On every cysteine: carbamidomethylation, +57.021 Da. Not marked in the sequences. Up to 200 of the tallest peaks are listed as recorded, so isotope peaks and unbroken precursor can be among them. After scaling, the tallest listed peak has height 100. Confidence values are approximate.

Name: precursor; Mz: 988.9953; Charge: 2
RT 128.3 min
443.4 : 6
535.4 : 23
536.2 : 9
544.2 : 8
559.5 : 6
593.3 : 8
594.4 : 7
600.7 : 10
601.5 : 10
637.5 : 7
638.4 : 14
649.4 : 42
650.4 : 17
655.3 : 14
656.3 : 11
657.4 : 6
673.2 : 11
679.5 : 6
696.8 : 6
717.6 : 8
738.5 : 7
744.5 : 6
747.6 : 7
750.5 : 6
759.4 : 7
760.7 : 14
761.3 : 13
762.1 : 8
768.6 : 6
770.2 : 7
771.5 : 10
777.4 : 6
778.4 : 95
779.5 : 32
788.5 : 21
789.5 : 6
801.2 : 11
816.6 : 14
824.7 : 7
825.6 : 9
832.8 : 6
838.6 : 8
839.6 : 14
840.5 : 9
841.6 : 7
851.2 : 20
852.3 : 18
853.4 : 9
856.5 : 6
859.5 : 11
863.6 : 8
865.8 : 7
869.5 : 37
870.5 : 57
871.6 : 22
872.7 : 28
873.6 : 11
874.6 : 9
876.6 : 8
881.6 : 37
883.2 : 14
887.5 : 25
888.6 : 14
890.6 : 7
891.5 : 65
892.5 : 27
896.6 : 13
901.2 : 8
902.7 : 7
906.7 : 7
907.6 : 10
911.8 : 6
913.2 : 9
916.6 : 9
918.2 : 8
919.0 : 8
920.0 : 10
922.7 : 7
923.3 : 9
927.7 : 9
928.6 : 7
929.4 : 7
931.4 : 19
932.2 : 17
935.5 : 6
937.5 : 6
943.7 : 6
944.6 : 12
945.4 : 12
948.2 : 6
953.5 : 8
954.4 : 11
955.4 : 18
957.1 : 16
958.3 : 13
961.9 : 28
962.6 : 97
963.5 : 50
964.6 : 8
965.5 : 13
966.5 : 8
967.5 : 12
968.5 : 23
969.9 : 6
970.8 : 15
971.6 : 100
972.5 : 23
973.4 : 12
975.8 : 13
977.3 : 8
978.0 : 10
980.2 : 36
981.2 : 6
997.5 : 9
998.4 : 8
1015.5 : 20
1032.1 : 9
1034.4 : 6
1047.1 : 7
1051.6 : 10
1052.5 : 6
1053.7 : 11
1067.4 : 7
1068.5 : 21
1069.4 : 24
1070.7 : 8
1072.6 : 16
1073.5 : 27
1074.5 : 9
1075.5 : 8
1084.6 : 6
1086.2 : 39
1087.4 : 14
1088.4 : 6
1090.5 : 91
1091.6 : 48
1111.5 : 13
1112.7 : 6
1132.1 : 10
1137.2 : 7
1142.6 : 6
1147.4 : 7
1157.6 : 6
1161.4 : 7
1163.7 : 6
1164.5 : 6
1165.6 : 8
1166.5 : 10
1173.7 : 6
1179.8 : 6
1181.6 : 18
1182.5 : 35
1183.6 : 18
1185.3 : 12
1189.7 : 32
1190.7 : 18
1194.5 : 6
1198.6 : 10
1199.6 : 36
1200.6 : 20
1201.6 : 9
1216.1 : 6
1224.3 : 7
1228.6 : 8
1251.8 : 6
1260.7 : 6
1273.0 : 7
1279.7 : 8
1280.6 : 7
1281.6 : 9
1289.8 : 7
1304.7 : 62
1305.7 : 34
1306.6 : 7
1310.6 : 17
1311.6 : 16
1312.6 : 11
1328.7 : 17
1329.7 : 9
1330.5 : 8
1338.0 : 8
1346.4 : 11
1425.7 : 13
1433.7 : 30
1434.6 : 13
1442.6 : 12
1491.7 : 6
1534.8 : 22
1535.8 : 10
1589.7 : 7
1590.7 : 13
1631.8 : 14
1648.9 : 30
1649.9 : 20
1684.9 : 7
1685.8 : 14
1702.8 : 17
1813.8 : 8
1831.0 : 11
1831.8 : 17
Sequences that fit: {"NTLNTEDVQALENFIQK": 0.99}
Modified residues: none | Calculated mass: 1975.9851 Da | Cleavages seen: 15 of 16
Fragment matches: 443.4 -> b4, 535.4 -> y4, 536.2 -> y4 iso1, 544.2 -> b5, 649.4 -> y5, 650.4 -> y5 iso1, 655.3 -> b6-18, 673.2 -> b6, 778.4 -> y6, 779.5 -> y6 iso1, 788.5 -> b7, 789.5 -> b7 iso1, 869.5 -> b8-18, 881.6 -> y15^2, 887.5 -> b8, 888.6 -> b8 iso1, 891.5 -> y7, 892.5 -> y7 iso1, 944.6 -> y8-18, 962.6 -> y8, 963.5 -> y8 iso1, 980.2 -> p-18^2, 997.5 -> b9-18, 1015.5 -> b9, 1068.5 -> b10-18, 1069.4 -> b10-17, 1072.6 -> y9-18, 1073.5 -> y9-17, 1074.5 -> y9-17 iso1, 1090.5 -> y9, 1091.6 -> y9 iso1, 1181.6 -> b11-18, 1182.5 -> b11-17, 1183.6 -> b11-17 iso1, 1189.7 -> y10, 1190.7 -> y10 iso1, 1199.6 -> b11, 1200.6 -> b11 iso1, 1304.7 -> y11, 1305.7 -> y11 iso1, 1310.6 -> b12-18, 1328.7 -> b12, 1329.7 -> b12 iso1, 1425.7 -> b13-17, 1433.7 -> y12, 1434.6 -> y12 iso1, 1442.6 -> b13, 1534.8 -> y13, 1535.8 -> y13 iso1, 1589.7 -> b14, 1648.9 -> y14, 1649.9 -> y14 iso1, 1684.9 -> b15-18, 1685.8 -> b15-17, 1702.8 -> b15, 1813.8 -> b16-17, 1831.0 -> b16

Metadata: The sample was prepared from Magallana gigas. Experimental condition: material: gill mitochondria; extract: phosphoprotein-enriched mitochondrial proteins. The protein sample was treated with trypsin for digestion. How were the ions fragmented? By CID. MS2 resolution: low (0.5 m/z tolerance).